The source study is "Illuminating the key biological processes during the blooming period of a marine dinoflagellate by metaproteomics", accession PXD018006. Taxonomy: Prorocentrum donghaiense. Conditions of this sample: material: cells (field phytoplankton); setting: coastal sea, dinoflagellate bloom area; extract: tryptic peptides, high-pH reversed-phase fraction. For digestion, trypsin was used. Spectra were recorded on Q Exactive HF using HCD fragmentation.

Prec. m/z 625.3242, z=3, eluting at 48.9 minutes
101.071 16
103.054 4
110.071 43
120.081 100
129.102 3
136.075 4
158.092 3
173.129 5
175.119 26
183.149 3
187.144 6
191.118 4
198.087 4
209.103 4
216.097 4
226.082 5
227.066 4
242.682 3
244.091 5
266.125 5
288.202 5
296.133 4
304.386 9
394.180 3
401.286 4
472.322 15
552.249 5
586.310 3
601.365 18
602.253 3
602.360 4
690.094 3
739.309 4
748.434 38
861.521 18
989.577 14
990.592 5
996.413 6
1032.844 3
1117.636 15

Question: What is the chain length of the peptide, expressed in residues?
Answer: The peptide has 16 residues.

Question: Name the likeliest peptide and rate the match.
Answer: {"QDAFSAHQQLFEALLR": "99%"}

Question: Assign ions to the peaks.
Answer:
m/z 175.119: y1
m/z 288.202: y2
m/z 401.286: y3
m/z 472.322: y4
m/z 601.365: y5
m/z 748.434: y6
m/z 861.521: y7
m/z 989.577: y8
m/z 1117.636: y9
m/z 244.091: b2
m/z 158.092: y1-NH3
m/z 226.082: b2-H2O
m/z 227.066: b2-NH3
m/z 602.253: b6-H2O
m/z 739.309: b7-H2O
m/z 996.413: b9-NH3
m/z 101.071: a1
m/z 216.097: a2
m/z 209.103: int AH
m/z 266.125: int HQ
m/z 296.133: int SAH
m/z 394.180: int HQQ
m/z 110.071: imm(H)
m/z 120.081: imm(F)

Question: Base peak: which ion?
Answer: Ion: imm(F). m/z: 120.081. Corresponds to the immonium ion of phenylalanine.